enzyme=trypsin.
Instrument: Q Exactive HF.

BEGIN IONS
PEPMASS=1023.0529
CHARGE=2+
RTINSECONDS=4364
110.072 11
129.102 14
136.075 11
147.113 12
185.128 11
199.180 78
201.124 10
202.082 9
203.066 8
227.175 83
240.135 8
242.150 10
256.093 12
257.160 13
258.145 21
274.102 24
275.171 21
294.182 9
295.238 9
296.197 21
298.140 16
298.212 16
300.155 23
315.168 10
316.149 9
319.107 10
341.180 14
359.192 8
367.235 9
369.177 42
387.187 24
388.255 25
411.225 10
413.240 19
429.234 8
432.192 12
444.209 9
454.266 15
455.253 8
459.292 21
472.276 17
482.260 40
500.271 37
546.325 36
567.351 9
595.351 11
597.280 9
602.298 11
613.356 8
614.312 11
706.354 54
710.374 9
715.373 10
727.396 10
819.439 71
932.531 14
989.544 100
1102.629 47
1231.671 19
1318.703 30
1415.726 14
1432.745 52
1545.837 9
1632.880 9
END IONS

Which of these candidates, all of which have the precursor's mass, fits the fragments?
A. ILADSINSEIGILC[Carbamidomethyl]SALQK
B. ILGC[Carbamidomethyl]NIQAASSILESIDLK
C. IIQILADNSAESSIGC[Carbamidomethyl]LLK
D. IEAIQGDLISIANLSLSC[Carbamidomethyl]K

Answer: A

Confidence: near certain, 99%
Fragment matches: 129.102 is y1-H2O | 147.113 is y1 | 185.128 is int. LA | 199.180 is a2 | 201.124 is int. SI | 202.082 is int. NS | 203.066 is int. DS | 227.175 is b2 | 242.150 is int. LQ | 256.093 is int. ADS-H2O | 257.160 is y2-H2O | 258.145 is y2-NH3 | 274.102 is int. ADS | 275.171 is y2 | 298.140 is int. DSI-H2O | 298.212 is b3 | 300.155 is int. LAD | 315.168 is int. SIN | 316.149 is int. DSI | 319.107 is int. C[Carbamidomethyl]SA | 387.187 is int. LADS | 388.255 is y3 | 413.240 is b4 | 432.192 is int. LC[Carbamidomethyl]SA | 444.209 is int. INSE | 459.292 is y4 | 472.276 is a5 | 482.260 is b5-H2O | 500.271 is b5 | 546.325 is y5 | 613.356 is b6 | 706.354 is y6 | 710.374 is b7-NH3 | 727.396 is b7 | 819.439 is y7 | 932.531 is y8 | 989.544 is y9 | 1102.629 is y10 | 1231.671 is y11 | 1318.703 is y12 | 1415.726 is y13-NH3 | 1432.745 is y13 | 1545.837 is y14